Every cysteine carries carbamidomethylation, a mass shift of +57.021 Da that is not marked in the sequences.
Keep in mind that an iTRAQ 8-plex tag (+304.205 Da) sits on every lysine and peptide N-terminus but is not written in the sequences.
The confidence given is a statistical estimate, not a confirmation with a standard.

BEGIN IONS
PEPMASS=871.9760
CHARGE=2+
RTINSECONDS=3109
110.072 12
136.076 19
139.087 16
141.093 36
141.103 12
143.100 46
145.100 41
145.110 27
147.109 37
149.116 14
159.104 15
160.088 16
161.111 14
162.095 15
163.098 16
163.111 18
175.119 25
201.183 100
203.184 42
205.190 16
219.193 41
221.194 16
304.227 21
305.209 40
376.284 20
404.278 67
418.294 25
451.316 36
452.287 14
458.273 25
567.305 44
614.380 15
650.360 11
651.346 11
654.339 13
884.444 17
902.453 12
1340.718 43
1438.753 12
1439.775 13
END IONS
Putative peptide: FDSFTVQYK (0.99)
PTMs: only the fixed ones; Precursor error: -7.2 ppm; Share of listed intensity explained: 19%; Backbone bonds with an ion: 5 of 8; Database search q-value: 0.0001; Protein: Tenascin-X (TNXB, P22105); Neutral mass: 1741.937 Da
Marked peaks:
b2 567.305
intact tag 305.209
y1 451.316
Y immonium 136.076
b5-H2O 884.444
y2 614.380
b3 654.339
b5 902.453

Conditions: The sample under study is from Homo sapiens. Sample conditions: material: uterosacral ligament connective tissue. The digest was prepared with trypsin. Acquisition was done on Q Exactive.